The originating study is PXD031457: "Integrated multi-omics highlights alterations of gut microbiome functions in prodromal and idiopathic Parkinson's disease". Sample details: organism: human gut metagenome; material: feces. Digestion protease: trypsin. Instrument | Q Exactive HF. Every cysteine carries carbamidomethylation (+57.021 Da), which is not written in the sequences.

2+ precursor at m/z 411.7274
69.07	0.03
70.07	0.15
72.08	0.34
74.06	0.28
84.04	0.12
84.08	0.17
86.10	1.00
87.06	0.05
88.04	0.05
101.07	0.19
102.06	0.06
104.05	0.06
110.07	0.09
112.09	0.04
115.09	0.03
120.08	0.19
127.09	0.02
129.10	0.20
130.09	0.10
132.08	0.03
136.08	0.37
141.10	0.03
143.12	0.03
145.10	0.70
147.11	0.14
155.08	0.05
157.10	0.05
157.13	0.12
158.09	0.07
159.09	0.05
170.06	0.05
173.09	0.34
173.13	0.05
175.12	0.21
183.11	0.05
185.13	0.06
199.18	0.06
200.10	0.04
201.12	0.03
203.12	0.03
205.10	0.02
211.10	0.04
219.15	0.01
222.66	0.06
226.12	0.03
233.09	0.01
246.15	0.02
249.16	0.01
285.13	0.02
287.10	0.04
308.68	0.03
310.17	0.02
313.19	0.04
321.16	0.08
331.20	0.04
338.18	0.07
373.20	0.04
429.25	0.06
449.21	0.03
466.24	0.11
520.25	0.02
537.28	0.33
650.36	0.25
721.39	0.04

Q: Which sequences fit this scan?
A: TALAQYR
ID confidence: 0.99

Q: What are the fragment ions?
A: 86.10 -> imm. L/I, 145.10 -> a2, 136.08 -> imm. Y, 173.09 -> b2, 537.28 -> y4, 74.06 -> a1, 650.36 -> y5, 175.12 -> y1, 101.07 -> imm. Q, 157.13 -> AL-CO internal, 84.04 -> imm. Q-NH3, 466.24 -> y3, 321.16 -> y2-NH3, 158.09 -> y1-NH3, 338.18 -> y2, 185.13 -> AL internal, 155.08 -> b2-H2O, 200.10 -> AQ internal, 721.39 -> y6, 313.19 -> LAQ internal, 112.09 -> imm. R-NH3, 449.21 -> y3-NH3, 520.25 -> y4-NH3

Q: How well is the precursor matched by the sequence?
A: By calculation the m/z is 411.7271, which means an error of +0.8 ppm.